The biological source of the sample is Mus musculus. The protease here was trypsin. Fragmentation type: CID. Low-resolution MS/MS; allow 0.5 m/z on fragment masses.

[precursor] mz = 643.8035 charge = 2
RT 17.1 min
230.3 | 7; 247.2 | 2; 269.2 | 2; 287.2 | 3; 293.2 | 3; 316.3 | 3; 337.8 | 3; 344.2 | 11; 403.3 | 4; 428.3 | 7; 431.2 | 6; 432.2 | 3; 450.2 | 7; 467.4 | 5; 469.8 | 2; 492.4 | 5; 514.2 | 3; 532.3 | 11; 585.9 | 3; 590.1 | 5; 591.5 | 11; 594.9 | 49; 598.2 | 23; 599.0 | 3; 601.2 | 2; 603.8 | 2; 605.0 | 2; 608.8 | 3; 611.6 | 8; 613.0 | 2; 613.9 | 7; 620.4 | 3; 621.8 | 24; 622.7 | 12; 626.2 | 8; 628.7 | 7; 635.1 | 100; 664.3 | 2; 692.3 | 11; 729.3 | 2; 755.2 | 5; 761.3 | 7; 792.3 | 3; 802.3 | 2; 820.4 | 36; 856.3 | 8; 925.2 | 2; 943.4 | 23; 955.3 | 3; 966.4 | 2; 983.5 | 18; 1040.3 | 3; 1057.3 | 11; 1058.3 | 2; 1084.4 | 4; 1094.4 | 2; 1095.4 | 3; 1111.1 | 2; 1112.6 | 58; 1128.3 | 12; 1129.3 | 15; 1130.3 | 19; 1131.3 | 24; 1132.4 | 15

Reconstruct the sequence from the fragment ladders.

The precursor m/z of 643.8035 at charge 2+ translates to a neutral mass of 1285.592 Da.

Reading from the C-terminal end, the y series starts at water plus a proton (19.018):
y ion 467.4: +448.4 = a gap, left open
y ion 594.9: +127.5 = Q
y ion 755.2: +160.3 = C(+57.02)
y ion 856.3: +101.1 = T
y ion 943.4: +87.1 = S
Delta mass, final y ion to intact peptide (MH+): 343.2 = N with the terminal +229.16

From the N-terminus, the b series, with one proton (1.007) as its origin:
b1 344.2: +343.2 = N with the terminal +229.16
b2 431.2: +87.0 = S
b3 532.3: +101.1 = T
b4 692.3: +160.0 = C(+57.02)
b5 820.4: +128.1 = Q
b6 983.5: +163.1 = Y
b7 1112.6: +129.1 = E
Delta (MH+ - H2O - last b): 156.0 = R

Spectrum assigned to (tmt)-NSTC(cam)QYER (calc. 1285.592 Da).

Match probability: 99%
Fragment assignments: y3 +YER at 467.4, y4 +Q at 594.9, y5 +C(cam) at 755.2, y6 +T at 856.3, y7 +S at 943.4, b1 +(tmt)-N at 344.2, b2 +S at 431.2, b3 +T at 532.3, b4 +C(cam) at 692.3, b5 +Q at 820.4, b6 +Y at 983.5, b7 +E at 1112.6, y2-17 at 287.2, y3-17 at 450.2, b3-18 at 514.2, b7-18 at 1094.4, b7-17 at 1095.4, a1 at 316.3, a2 at 403.3, precursor-18^2+ at 635.1